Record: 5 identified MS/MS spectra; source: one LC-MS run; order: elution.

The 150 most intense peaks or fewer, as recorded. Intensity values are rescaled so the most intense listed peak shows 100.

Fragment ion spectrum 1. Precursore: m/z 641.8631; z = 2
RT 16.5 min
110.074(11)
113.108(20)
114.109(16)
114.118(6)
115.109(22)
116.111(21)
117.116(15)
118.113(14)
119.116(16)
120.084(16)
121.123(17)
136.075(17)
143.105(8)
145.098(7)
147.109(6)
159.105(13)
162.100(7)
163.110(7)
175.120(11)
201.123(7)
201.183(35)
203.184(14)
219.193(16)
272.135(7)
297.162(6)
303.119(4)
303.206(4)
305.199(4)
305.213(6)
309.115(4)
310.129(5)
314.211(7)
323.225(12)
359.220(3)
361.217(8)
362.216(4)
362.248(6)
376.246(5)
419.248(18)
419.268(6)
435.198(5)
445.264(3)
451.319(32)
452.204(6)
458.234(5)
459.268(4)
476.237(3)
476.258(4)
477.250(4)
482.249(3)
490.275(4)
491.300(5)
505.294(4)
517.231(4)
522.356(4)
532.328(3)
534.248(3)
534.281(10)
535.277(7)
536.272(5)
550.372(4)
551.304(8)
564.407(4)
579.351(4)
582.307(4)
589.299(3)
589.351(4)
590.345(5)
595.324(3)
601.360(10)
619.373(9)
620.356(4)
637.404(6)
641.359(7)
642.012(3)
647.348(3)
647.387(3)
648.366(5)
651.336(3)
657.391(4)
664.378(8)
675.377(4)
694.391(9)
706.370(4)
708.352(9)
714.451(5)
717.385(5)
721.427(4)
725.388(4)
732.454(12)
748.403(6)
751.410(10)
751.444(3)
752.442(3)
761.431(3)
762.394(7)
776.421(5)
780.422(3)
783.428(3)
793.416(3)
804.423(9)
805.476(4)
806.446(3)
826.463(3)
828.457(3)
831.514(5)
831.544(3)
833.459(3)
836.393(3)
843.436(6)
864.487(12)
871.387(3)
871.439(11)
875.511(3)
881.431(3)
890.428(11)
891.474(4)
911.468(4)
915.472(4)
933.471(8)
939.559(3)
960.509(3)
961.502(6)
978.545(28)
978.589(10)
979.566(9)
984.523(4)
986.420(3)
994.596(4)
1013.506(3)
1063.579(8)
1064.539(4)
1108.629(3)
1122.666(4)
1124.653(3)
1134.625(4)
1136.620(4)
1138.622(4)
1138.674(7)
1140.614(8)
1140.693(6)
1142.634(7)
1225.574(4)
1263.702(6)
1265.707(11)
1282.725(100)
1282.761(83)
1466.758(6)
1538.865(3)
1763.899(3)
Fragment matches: 175.120 is y1; 551.304 is y4; 664.378 is y5; 751.410 is y6; 864.487 is y7; 419.248 is b1; 619.373 is b3; 732.454 is b4; 831.514 is b5; 994.596 is b6; 1108.629 is b7; 272.135 is y2-NH3; 435.198 is y3-NH3; 647.348 is y5-NH3; 601.360 is b3-H2O; 714.451 is b4-H2O; 136.075 is imm Y; 305.213 is whole tag; 113.108 is reporter; 114.109 is reporter; 114.118 is reporter; 115.109 is reporter; 116.111 is reporter; 117.116 is reporter; 118.113 is reporter; 119.116 is reporter
Ranking:
1) (+304.21)-NLSIVYNR (99%)
Calculated mass: 1281.7348 Da
Matched intensity: 23%
Source protein: F-ATPase gamma subunit (Ahy_B04g069449, A0A444ZCN2)

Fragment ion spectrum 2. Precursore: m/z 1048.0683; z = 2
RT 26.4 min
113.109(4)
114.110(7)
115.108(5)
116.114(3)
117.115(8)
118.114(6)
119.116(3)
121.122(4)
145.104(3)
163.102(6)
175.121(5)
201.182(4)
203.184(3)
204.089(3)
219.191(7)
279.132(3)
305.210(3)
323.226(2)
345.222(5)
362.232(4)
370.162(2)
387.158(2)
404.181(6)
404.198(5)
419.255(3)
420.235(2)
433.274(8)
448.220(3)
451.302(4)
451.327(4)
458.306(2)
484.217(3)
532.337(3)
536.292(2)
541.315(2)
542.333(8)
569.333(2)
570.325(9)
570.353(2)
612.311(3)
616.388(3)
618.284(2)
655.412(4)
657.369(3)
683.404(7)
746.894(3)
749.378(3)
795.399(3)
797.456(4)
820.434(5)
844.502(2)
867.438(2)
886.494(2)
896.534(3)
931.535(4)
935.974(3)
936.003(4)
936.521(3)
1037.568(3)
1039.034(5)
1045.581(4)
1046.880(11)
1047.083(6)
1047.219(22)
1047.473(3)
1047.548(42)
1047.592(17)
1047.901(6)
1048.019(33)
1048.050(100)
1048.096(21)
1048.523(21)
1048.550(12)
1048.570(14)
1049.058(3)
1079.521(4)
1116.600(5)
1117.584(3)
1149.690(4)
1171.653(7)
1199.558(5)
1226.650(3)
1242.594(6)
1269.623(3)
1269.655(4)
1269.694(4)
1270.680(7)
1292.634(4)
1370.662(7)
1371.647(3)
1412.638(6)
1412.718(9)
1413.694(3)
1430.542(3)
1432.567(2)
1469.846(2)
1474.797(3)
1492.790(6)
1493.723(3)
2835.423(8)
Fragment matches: 175.121 is y1; 404.181 is y3; 618.284 is y5; 1199.558 is y10; 867.438 is y16(2+); 362.232 is b1; 433.274 is b2; 570.325 is b3; 683.404 is b4; 797.456 is b6; 896.534 is b7; 1116.600 is b9; 387.158 is y3-NH3; 542.333 is a3; 655.412 is a4; 1039.034 is precursor-H2O(2+); 305.210 is whole tag; 113.109 is reporter; 114.110 is reporter; 115.108 is reporter; 116.114 is reporter; 117.115 is reporter; 118.114 is reporter; 119.116 is reporter; 121.122 is reporter
Ranking:
1) (+304.21)-GAHLGGVYGLTFVDNDR (99%)
Calculated mass: 2094.0801 Da
Matched intensity: 19%

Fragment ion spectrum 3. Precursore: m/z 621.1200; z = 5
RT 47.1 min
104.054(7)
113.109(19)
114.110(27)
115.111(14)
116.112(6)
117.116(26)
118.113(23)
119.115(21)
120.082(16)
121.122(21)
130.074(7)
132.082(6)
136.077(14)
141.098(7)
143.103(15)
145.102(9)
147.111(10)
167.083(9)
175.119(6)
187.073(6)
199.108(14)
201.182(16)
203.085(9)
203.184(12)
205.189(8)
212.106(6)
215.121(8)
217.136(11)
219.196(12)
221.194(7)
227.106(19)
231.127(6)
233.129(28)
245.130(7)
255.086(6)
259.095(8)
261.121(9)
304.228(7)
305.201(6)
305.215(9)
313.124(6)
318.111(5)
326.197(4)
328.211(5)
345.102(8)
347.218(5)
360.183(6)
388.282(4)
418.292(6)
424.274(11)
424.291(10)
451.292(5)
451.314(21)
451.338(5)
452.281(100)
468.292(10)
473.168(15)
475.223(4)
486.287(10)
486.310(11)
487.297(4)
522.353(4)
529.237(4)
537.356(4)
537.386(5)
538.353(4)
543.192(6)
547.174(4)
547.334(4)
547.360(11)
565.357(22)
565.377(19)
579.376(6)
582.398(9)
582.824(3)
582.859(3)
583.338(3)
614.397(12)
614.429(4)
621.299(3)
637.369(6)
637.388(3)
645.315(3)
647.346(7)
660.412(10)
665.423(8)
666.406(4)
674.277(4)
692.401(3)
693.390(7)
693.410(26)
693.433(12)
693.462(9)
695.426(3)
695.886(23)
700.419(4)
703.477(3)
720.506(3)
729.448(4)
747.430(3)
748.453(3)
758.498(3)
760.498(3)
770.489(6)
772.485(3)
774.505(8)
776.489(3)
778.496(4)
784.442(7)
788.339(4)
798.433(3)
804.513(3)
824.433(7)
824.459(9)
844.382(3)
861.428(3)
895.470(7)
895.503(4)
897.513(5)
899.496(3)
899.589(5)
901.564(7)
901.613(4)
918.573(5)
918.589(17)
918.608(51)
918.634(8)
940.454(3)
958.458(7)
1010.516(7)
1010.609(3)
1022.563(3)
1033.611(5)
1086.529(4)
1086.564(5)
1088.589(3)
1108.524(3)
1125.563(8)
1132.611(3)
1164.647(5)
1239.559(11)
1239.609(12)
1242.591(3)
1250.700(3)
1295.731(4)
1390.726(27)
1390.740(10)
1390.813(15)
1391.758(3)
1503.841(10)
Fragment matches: 451.314 is y1; 720.506 is y3; 918.608 is y5; 1033.611 is y6; 1164.647 is y7; 582.824 is y7(2+); 647.346 is y8(2+); 1390.740 is y9; 695.886 is y9(2+); 1503.841 is y10; 452.281 is b1; 565.357 is b2; 693.433 is b3; 824.459 is b4; 895.503 is b5; 1010.516 is b6; 1125.563 is b7; 1239.609 is b8; 703.477 is y3-NH3; 804.513 is y4-NH3; 901.564 is y5-NH3; 451.292 is y5-NH3(2+); 547.360 is b2-H2O; 1108.524 is b7-NH3; 424.291 is a1; 537.356 is a2; 665.423 is a3; 318.111 is int. MAD; 345.102 is int. DDN; 468.292 is int. PTLR; 473.168 is int. PEMD; 104.054 is imm M; 136.077 is imm Y; 113.109 is reporter; 114.110 is reporter; 115.111 is reporter; 116.112 is reporter; 117.116 is reporter; 118.113 is reporter; 119.115 is reporter; 121.122 is reporter
Ranking:
1) (+304.21)-FLQMADDNPYVIPEMDPTLRK(+304.21) (99%)
Calculated mass: 3100.6187 Da
Matched intensity: 43%
Source protein: 2-oxoglutarate dehydrogenase, mitochondrial (Ahy_A04g017206, A0A445DAA8)

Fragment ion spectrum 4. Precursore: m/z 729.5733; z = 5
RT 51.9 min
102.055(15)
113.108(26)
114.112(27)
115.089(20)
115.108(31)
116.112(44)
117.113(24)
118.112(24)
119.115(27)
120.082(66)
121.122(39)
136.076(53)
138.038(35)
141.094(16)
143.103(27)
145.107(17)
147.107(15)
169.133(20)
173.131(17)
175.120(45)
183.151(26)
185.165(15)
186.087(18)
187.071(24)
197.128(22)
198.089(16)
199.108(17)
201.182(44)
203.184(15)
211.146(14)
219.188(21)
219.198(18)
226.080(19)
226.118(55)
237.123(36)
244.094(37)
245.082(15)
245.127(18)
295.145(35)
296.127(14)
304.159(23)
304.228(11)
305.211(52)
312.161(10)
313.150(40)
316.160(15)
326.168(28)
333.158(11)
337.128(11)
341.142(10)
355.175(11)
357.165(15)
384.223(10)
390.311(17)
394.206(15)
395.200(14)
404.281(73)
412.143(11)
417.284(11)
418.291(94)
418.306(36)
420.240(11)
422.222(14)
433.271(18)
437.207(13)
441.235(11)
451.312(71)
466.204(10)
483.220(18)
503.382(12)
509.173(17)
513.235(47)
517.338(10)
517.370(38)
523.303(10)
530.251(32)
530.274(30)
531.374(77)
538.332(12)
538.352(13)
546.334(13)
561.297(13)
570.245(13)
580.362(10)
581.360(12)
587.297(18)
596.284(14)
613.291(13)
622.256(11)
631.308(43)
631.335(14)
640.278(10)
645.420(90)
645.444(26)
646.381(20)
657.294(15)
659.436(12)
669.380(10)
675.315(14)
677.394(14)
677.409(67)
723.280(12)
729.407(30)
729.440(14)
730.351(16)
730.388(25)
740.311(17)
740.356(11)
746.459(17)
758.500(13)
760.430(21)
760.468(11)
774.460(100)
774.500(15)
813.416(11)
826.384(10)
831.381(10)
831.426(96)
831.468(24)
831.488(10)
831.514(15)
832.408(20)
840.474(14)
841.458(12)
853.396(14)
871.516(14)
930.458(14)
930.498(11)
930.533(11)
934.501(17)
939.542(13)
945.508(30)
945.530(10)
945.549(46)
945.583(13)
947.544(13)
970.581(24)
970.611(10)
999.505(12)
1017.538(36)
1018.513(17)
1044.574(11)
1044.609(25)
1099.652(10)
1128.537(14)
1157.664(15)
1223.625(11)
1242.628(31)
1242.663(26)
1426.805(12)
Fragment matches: 175.120 is y1; 304.159 is y2; 530.251 is y4; 631.308 is y5; 316.160 is y5(2+); 831.426 is y7; 930.498 is y8; 1017.538 is y9; 1242.628 is y11; 418.291 is b1; 531.374 is b2; 645.420 is b3; 774.460 is b4; 871.516 is b5; 970.581 is b6; 513.235 is y4-NH3; 613.291 is y5-H2O; 813.416 is y7-H2O; 999.505 is y9-H2O; 1128.537 is y10-NH3; 503.382 is a2; 226.080 is int. EGG-H2O; 244.094 is int. EGG; 313.150 is int. PQS; 326.168 is int. EPV; 341.142 is int. NEP; 384.223 is int. QLAA; 102.055 is imm E; 305.211 is whole tag; 113.108 is reporter; 114.112 is reporter; 115.108 is reporter; 116.112 is reporter; 117.113 is reporter; 118.112 is reporter; 119.115 is reporter; 121.122 is reporter
Ranking:
1) (+304.21)-LINEPVEGGEGNLFGQLAAGMPQSVTVTPEER (90%)
Calculated mass: 3642.8506 Da
Matched intensity: 37%

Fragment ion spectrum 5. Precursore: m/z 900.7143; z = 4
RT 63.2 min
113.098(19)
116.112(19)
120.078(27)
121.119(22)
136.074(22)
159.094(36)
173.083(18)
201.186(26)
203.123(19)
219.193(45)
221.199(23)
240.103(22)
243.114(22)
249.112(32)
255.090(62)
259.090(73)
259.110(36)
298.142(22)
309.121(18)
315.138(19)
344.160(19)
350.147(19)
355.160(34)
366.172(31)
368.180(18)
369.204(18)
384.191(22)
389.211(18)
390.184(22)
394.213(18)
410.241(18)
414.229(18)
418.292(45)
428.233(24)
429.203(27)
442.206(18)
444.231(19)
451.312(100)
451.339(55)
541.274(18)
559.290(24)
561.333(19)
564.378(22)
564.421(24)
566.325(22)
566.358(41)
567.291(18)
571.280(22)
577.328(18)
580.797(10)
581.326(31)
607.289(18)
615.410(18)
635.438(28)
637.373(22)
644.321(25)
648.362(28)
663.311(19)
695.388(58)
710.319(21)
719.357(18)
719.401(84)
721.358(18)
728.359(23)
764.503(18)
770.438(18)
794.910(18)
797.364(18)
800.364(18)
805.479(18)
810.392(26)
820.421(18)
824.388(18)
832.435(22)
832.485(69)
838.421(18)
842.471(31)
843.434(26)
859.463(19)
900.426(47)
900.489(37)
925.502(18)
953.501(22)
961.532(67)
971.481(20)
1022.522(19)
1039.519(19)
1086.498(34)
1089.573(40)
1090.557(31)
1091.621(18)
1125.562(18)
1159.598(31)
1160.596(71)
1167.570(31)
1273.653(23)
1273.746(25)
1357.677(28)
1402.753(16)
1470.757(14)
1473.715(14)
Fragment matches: 451.312 is y1; 695.388 is y3; 842.471 is y4; 971.481 is y5; 1470.757 is y10; 418.292 is b1; 832.485 is b5; 961.532 is b6; 1090.557 is b7; 1402.753 is b10; 953.501 is y5-H2O; 159.094 is imm W; 116.112 is reporter; 121.119 is reporter
Ranking:
1) (+304.21)-IEDAVEEAIQWLEGNQLAEADEFEDK(+304.21) (90%)
Calculated mass: 3598.7776 Da
Matched intensity: 20%

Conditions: Species sampled: Arachis hypogaea. Sample details: run type: fraction series; material: shell; extract: high-pH reversed-phase peptide fraction; itraq channels: mixed treatment conditions. Cleaved with trypsin. Measurements were performed with TripleTOF 5600 as the instrument.